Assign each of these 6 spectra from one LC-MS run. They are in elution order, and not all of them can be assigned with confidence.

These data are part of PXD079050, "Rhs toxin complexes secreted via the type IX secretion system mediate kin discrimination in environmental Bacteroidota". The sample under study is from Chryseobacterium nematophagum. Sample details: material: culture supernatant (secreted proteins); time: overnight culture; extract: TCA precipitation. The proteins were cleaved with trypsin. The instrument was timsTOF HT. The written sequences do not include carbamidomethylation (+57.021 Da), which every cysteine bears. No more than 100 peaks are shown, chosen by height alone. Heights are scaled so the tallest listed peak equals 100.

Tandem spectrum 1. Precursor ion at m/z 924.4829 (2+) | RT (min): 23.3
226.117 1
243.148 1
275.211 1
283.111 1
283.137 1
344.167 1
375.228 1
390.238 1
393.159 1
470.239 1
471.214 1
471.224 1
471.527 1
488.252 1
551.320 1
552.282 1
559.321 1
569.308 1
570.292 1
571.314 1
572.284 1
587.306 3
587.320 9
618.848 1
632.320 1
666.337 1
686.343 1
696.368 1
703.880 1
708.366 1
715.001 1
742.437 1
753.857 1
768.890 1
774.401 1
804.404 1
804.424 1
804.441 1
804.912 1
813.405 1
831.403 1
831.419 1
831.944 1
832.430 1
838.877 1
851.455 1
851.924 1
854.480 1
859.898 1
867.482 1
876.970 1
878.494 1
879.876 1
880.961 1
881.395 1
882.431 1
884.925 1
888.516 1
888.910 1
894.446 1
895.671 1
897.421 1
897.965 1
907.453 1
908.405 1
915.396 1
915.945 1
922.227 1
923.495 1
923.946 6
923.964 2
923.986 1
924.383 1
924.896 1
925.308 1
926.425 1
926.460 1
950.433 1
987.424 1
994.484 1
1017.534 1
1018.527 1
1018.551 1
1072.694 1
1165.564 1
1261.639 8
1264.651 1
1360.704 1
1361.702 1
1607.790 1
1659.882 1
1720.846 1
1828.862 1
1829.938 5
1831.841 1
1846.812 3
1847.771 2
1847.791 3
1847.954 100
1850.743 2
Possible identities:
- STGNKVPGLYGPTADDKK - low
Precursor neutral mass: 1846.951 Da
What each peak is: 275.211 (y2), 390.238 (y3), 470.239 (b5-18), 471.224 (b5-17), 488.252 (b5), 559.321 (a6), 569.308 (b6-18), 570.292 (b6-17), 587.320 (b6), 774.401 (y7), 813.405 (y8-18), 831.419 (y8), 854.480 (b9), 880.961 (y17(2+)), 994.484 (y9), 1017.534 (b10), 1261.639 (y12), 1360.704 (y13), 1361.702 (y13 isotope), 1659.882 (y16), 1847.954 (p)

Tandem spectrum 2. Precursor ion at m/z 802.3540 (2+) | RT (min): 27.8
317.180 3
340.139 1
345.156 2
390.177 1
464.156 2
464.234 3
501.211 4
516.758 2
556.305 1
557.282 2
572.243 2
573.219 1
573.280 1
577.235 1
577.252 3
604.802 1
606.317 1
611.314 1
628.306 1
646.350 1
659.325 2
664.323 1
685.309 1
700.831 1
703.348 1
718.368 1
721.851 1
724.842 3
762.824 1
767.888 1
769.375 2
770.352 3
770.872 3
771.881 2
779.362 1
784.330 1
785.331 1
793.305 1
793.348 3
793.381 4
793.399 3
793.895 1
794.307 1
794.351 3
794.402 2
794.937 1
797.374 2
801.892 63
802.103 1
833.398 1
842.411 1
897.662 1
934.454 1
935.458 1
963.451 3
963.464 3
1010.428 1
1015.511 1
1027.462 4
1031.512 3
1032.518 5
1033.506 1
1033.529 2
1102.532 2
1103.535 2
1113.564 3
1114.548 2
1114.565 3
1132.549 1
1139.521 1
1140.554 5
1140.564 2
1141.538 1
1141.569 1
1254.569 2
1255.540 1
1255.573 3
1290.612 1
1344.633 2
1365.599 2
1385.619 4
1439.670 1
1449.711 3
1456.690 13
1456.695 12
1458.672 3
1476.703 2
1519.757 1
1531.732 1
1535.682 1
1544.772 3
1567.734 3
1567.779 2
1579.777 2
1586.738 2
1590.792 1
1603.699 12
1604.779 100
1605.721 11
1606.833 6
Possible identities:
- MSMNISM(ox)M(ox)GNTVQK - fairly high
Precursor neutral mass: 1602.693 Da
What each peak is: 464.156 (b4), 577.252 (b5), 646.350 (y6), 770.352 (p-64(2+)), 793.305 (b7-18), 793.348 (p-18(2+)), 793.381 (y7), 963.451 (y9-64), 1010.428 (y9-17), 1027.462 (y9), 1140.554 (y10), 1254.569 (y11), 1385.619 (y12), 1603.699 (p)

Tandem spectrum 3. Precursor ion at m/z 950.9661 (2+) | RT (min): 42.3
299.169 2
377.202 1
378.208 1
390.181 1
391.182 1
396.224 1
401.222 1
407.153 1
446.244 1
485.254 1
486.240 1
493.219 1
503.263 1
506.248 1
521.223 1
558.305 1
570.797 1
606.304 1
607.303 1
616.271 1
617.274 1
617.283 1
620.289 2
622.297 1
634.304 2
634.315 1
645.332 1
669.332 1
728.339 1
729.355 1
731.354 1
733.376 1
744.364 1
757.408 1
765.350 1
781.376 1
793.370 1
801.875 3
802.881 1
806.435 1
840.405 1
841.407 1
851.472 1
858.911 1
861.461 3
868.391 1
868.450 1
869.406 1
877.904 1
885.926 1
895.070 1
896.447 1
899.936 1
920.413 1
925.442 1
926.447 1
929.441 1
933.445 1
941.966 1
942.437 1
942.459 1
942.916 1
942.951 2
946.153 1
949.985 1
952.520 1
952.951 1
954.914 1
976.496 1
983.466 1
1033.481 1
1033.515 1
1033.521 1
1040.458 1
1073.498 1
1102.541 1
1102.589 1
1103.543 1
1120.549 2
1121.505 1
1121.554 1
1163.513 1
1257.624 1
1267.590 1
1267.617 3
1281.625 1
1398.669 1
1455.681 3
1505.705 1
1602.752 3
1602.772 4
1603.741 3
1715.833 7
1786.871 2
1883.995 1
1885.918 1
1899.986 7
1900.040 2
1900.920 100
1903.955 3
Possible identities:
- NAIFGMFSGDKINETEK - high
Precursor neutral mass: 1899.918 Da
What each peak is: 299.169 (b3), 377.202 (y3), 407.153 (internal FSGD), 446.244 (b4), 485.254 (b5-18), 486.240 (b5-17), 503.263 (b5), 506.248 (y4), 606.304 (a6), 607.303 (a6 isotope), 617.283 (b6-17), 620.289 (y5), 634.304 (b6), 634.315 (y11(2+)), 728.339 (y13(2+)), 733.376 (y6), 781.376 (b7), 793.370 (y14-17(2+)), 801.875 (y14(2+)), 840.405 (a8), 841.407 (a8 isotope), 861.461 (y7), 868.391 (b8), 869.406 (b16-17(2+)), 877.904 (b16(2+)), 941.966 (p-18(2+)), 942.459 (p-17(2+)), 976.496 (y8), 1033.515 (y9), 1040.458 (b10), 1102.541 (y10-18), 1103.543 (y10-18 isotope), 1120.549 (y10), 1121.554 (y10 isotope), 1267.617 (y11), 1281.625 (b12), 1398.669 (y12), 1455.681 (y13), 1602.752 (y14), 1715.833 (y15), 1786.871 (y16), 1900.920 (p)

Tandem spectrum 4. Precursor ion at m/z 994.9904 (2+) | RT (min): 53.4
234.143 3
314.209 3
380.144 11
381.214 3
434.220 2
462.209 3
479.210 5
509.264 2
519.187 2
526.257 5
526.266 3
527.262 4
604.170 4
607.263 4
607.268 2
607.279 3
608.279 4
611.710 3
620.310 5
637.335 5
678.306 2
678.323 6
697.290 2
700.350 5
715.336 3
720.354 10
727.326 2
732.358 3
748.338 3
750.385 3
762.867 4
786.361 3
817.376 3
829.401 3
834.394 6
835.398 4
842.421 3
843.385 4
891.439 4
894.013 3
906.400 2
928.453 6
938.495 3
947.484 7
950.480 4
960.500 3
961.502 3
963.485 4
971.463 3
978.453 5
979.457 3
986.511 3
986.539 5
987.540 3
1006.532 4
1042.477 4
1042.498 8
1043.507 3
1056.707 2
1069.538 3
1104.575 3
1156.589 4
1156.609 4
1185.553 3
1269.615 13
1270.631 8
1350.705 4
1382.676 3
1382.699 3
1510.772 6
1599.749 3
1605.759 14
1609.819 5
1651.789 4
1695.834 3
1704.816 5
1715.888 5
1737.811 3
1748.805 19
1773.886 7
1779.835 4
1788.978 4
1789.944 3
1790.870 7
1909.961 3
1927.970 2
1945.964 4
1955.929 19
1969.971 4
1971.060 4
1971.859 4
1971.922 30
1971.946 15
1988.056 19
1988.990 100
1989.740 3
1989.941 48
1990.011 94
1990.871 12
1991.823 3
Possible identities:
- TDYVQLNLNYQQQFSK - high
Precursor neutral mass: 1987.966 Da
What each peak is: 234.143 (y2), 380.144 (b3), 381.214 (y3), 479.210 (b4), 509.264 (y4), 607.268 (b5), 620.310 (y5-17), 637.335 (y5), 720.354 (b6), 817.376 (b7-17), 834.394 (b7), 835.398 (b7 isotope), 928.453 (y7), 947.484 (b8), 1042.498 (y8), 1043.507 (y8 isotope), 1269.615 (y10), 1382.699 (y11), 1510.772 (y12), 1609.819 (y13), 1737.811 (b14-18)

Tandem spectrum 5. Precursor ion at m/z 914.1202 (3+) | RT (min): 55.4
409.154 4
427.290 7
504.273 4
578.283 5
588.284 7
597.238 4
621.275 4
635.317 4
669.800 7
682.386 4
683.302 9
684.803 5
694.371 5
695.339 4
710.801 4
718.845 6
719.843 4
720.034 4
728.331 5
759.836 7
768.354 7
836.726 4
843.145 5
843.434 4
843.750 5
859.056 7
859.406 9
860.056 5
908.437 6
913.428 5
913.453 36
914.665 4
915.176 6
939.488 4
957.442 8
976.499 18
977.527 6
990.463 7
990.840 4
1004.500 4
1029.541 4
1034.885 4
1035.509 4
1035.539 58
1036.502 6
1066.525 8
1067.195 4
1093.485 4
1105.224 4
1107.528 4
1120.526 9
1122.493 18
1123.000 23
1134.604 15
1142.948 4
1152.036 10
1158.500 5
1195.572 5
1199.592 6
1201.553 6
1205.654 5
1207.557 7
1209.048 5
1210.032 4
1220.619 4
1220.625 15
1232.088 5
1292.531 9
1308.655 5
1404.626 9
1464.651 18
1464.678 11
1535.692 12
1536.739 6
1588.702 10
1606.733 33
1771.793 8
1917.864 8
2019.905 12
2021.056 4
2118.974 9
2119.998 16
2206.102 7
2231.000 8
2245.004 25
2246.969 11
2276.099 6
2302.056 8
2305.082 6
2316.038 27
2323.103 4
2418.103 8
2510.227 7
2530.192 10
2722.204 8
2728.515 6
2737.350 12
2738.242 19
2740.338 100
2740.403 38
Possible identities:
- NSLHEFTQYMNVAAVPSTVFLDEK - fairly high
Precursor neutral mass: 2739.339 Da
What each peak is: 409.154 (internal YMN), 504.273 (y4), 683.302 (b11(2+)), 728.331 (b6), 759.836 (b13-17(2+)), 768.354 (b13(2+)), 908.437 (p-17(3+)), 957.442 (b8), 1035.539 (y9), 1036.502 (b19-18(2+)), 1120.526 (b9), 1134.604 (y10), 1205.654 (y11), 1464.651 (b12), 1535.692 (b13), 1588.702 (b14-18), 1606.733 (b14), 2740.338 (p)

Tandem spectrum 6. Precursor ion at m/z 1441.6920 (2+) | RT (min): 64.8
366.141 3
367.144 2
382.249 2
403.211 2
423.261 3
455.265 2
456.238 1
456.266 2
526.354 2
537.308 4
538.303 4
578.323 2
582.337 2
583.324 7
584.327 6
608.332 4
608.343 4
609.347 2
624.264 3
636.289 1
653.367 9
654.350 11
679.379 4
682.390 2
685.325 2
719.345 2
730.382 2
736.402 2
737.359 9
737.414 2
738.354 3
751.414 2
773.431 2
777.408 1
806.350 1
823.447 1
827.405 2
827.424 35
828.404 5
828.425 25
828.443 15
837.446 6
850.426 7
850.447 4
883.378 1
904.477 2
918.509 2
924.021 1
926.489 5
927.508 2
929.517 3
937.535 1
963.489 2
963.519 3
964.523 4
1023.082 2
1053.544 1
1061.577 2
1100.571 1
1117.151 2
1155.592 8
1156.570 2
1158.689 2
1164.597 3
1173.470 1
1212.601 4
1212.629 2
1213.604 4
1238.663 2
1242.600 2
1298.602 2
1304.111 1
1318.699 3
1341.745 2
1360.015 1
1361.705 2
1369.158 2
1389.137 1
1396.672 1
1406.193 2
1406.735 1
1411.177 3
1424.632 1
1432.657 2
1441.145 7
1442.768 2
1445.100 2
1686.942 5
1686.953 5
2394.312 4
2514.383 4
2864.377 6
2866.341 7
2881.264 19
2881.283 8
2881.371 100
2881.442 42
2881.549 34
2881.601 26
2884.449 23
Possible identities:
- LSEMYLILAECEAFGGNFTGAANYIK - fairly high
Precursor neutral mass: 2881.369 Da
What each peak is: 423.261 (y3), 537.308 (y4), 608.343 (y5), 609.347 (y5 isotope), 624.264 (b5), 679.379 (y6), 719.345 (b6-18), 736.402 (y7), 737.359 (b6), 837.446 (y8), 850.447 (b7), 963.519 (b8), 1155.592 (y11), 1212.601 (y12), 1213.604 (y12 isotope), 1432.657 (p-18(2+))